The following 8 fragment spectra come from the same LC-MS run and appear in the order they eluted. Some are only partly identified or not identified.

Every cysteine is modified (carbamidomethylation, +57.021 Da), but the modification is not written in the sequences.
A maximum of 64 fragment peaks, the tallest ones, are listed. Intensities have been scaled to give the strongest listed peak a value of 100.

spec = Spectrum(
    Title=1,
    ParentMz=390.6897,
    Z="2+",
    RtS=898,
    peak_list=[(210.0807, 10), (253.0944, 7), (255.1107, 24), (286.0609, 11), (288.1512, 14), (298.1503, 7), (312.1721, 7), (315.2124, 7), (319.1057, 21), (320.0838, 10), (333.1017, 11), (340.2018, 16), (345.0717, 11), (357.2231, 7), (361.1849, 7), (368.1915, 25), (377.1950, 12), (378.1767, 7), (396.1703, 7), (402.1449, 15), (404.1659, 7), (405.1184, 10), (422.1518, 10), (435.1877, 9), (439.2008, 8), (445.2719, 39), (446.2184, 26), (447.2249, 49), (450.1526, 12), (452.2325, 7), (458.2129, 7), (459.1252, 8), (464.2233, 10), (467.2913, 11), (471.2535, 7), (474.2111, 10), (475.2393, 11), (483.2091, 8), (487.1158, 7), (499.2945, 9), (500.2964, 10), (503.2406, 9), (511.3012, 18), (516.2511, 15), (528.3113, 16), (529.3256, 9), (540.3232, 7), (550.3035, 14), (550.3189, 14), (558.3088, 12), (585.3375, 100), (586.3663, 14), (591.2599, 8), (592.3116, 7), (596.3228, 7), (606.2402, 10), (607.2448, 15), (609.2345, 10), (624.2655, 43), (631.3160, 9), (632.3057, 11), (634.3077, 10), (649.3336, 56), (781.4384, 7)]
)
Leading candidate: MGM[+15.9949]NLAK
Assignment confidence: very likely
Could also be: none
Modifications: oxidation on M3; Theoretical neutral mass: 779.3670 Da; Error: -2.7 ppm
Labelled peaks: 288.15 = y5-NH3++; 422.15 = a4; 445.27 = y4; 450.15 = b4; 528.31 = y5-CH4SO; 585.34 = y6-CH4SO; 592.31 = y5; 632.31 = y6-NH3; 649.33 = y6

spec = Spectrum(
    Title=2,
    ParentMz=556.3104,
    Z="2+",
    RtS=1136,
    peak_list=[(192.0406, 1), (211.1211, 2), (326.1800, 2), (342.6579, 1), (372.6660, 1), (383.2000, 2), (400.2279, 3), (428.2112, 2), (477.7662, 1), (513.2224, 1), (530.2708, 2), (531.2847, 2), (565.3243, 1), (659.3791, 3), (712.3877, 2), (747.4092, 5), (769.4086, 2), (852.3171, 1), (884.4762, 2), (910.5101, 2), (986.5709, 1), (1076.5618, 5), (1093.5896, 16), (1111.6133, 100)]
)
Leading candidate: ARHSLFGPAR
Assignment confidence: very likely
Could also be: none
Modifications: none; Theoretical neutral mass: 1110.6047 Da; Error: +1.4 ppm
Labelled peaks: 211.12 = b2-NH3; 326.18 = y3-NH3; 383.20 = y4-NH3; 400.23 = y4; 530.27 = y5-NH3; 565.32 = b5; 712.39 = b6; 747.41 = y7; 769.41 = b7; 884.48 = y8; 1111.61 = prec

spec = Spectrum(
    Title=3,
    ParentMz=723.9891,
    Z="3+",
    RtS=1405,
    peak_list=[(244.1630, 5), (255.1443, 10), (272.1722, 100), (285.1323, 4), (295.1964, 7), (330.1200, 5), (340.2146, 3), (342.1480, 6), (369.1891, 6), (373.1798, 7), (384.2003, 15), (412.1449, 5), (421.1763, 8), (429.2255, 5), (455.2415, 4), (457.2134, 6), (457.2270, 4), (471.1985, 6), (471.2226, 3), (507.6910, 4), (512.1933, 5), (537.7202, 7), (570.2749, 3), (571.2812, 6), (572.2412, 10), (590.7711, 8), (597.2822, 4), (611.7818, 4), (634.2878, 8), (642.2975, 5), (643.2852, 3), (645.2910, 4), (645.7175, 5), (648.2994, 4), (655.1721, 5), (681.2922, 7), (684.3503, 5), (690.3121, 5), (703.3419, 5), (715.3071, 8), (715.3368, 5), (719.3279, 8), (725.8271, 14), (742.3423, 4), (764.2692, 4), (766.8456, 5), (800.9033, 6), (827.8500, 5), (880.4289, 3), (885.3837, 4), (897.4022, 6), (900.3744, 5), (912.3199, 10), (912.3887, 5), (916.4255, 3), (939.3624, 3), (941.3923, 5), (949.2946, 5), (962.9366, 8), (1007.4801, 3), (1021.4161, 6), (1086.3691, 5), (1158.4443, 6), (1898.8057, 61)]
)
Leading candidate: VFHADATHAFDDDRANDPR
Assignment confidence: very likely
Could also be: none
Modifications: none; Theoretical neutral mass: 2168.9624 Da; Error: -7.8 ppm
Labelled peaks: 255.14 = y2-NH3; 272.17 = y2; 285.13 = int(FH); 369.19 = y3-H2O; 384.20 = b3; 455.24 = b4; 457.21 = int(DRAN); 471.20 = y8-NH3++; 570.27 = b5; 742.34 = b7; 885.38 = y16-NH3++; 941.39 = y8-NH3; 1898.81 = b17

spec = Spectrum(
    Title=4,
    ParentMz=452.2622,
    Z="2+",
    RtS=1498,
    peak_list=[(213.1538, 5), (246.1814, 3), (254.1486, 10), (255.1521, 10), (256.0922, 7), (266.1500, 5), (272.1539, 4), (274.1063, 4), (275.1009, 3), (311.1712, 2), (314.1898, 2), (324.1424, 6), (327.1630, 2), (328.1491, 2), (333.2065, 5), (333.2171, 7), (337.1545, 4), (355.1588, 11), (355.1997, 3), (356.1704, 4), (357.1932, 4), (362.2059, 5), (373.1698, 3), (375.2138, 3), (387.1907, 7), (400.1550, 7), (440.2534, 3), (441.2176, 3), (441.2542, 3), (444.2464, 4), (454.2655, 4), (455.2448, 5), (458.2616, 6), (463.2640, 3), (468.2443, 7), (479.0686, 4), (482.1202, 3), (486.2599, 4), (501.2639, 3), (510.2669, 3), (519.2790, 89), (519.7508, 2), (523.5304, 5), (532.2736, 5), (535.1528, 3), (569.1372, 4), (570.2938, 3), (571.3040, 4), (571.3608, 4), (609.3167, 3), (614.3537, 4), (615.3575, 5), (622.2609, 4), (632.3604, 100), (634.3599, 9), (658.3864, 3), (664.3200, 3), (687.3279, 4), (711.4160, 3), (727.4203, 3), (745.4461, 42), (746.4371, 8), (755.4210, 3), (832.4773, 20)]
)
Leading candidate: ASIIGESVK
Assignment confidence: near certain
Could also be: none
Modifications: none; Theoretical neutral mass: 902.5073 Da; Error: +2.8 ppm
Labelled peaks: 246.18 = y2; 254.15 = b3-H2O; 333.22 = y3; 373.17 = int(GESV); 387.19 = int(IGES); 444.25 = y4-H2O; 501.26 = y5-H2O; 519.28 = y5; 571.30 = b6; 614.35 = y6-H2O; 632.36 = y6; 745.45 = y7; 832.48 = y8

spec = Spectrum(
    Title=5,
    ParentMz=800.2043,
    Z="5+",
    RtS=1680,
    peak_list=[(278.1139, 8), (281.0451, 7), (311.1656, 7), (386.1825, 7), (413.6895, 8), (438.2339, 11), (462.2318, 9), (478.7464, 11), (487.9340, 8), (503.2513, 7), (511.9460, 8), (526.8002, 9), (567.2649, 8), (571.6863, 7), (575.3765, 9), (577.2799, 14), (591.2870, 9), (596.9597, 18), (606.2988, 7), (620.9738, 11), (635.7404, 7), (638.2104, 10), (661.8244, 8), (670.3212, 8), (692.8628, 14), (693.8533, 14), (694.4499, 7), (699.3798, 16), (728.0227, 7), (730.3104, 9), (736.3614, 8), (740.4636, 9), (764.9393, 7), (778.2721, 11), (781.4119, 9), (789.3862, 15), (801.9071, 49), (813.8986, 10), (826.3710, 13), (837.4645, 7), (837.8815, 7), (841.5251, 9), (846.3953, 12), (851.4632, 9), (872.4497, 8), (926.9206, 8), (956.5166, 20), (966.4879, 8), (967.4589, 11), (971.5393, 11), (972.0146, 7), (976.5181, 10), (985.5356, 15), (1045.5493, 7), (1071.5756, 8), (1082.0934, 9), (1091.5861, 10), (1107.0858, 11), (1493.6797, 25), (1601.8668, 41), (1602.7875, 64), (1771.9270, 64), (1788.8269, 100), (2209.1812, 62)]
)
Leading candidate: FRRPAPTPQPGQQAPAAPTPAAPPTPPSASQTPYNHSAH
Assignment confidence: toss-up
Could also be: none
Labelled peaks: 438.23 = int(PAAPT); 487.93 = b13+++; 596.96 = y17+++; 837.88 = y16-NH3++; 846.40 = y16++; 976.52 = b19-H2O++; 985.54 = b19++; 1493.68 = y14; 1771.93 = b17; 1788.83 = y17; 2209.18 = b22

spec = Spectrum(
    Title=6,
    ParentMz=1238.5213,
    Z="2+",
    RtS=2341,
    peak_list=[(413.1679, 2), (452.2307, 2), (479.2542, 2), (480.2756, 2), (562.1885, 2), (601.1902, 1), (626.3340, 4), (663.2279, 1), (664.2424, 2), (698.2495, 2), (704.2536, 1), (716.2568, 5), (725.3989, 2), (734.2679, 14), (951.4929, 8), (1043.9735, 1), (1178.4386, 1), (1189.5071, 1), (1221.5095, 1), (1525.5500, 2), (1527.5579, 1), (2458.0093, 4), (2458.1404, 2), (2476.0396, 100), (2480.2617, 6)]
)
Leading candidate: EEMGDTAPSMEEAM[+15.9949]PEVFGQFK
Assignment confidence: very likely
Could also be: EEMGDTAPSM[+15.9949]EEAMPEVFGQFK (long shot)
Modifications: oxidation on M14; Theoretical neutral mass: 2475.0280 Da; Error: +0.0 ppm
Labelled peaks (best match): 479.25 = y4; 562.19 = b5; 626.33 = y5; 663.23 = b6; 716.26 = b7-H2O; 725.40 = y6; 734.27 = b7; 951.49 = y8; 1043.97 = y19++; 1178.44 = b11; 1525.55 = b14; 2476.04 = prec

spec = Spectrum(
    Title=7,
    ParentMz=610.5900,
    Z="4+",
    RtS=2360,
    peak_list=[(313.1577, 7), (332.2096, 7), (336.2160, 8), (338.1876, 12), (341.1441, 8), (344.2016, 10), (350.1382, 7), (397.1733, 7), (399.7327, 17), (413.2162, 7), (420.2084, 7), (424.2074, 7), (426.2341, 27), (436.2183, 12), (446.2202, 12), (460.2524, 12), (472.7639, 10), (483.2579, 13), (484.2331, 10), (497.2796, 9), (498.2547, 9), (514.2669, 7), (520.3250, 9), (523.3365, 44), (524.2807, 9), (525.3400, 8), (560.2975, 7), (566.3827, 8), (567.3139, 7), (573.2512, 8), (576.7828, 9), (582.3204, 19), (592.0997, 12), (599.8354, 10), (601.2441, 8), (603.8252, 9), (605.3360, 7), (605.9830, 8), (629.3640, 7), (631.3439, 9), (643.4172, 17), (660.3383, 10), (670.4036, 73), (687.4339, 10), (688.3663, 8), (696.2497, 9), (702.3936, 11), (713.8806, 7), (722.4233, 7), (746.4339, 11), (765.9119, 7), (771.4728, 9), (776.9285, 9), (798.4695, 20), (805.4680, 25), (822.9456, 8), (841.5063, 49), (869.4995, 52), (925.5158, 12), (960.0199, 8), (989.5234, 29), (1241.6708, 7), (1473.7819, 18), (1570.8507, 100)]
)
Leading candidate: AVRPVFQAPAGDLKPFVSIDPSK
Assignment confidence: very likely
Could also be: none
Modifications: none; Theoretical neutral mass: 2438.3322 Da; Error: -0.5 ppm
Labelled peaks: 341.14 = int(PAGD); 399.73 = b7++; 446.22 = y4; 523.34 = b5; 524.28 = y15+++; 582.32 = int(PAGDLK); 670.40 = b6; 765.91 = b15-NH3++; 776.93 = y15-H2O++; 798.47 = b7; 841.51 = a8; 869.50 = b8; 989.52 = y9; 1473.78 = y14; 1570.85 = y15

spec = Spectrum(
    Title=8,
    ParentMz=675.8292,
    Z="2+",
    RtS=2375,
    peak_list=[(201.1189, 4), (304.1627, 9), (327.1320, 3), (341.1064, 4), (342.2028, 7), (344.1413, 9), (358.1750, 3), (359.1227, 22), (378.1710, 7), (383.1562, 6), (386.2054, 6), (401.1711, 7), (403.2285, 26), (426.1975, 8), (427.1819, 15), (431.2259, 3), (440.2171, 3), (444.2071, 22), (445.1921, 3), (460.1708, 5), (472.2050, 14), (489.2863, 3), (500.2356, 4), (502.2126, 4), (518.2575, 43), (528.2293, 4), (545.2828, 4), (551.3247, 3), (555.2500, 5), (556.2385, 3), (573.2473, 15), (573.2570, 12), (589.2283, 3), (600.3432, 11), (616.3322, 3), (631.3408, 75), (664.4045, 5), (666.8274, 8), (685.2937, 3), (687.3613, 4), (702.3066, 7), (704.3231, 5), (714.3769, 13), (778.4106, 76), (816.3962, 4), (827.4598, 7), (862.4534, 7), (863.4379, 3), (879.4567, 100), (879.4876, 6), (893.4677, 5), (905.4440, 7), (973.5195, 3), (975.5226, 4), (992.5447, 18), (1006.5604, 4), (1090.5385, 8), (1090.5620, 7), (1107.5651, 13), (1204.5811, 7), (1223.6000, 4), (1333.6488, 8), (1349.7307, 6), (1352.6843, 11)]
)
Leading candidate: GADDLTFLDVER
Assignment confidence: near certain
Could also be: none
Modifications: none; Theoretical neutral mass: 1349.6463 Da; Error: -1.8 ppm
Labelled peaks: 304.16 = y2; 341.11 = b4-H2O; 359.12 = b4; 386.21 = y3-NH3; 403.23 = y3; 431.23 = y7-H2O++; 444.21 = a5; 445.19 = int(DDLT); 472.21 = b5; 518.26 = y4; 545.28 = y9-H2O++; 555.25 = b6-H2O; 573.25 = b6; 631.34 = y5; 666.83 = prec-H2O++; 702.31 = b7-H2O; 778.41 = y6; 879.46 = y7; 975.52 = y8-NH3; 992.54 = y8; 1090.54 = y9-NH3; 1107.57 = y9; 1204.58 = y10-H2O

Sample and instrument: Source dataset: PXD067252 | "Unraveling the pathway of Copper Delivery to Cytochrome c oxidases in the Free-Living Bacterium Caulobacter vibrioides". The sample was prepared from Caulobacter vibrioides NA1000. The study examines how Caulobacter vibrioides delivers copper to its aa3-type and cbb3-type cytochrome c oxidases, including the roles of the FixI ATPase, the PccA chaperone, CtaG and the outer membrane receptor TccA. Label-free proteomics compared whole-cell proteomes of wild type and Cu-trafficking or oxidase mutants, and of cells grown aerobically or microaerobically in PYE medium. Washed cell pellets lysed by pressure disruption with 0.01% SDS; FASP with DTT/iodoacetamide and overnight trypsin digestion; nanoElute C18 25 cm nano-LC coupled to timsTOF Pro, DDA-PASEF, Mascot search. Sample conditions: strain: NA1000; material: whole cells. Peptides were generated by digestion with trypsin. Mass spectrometer used: timsTOF Pro.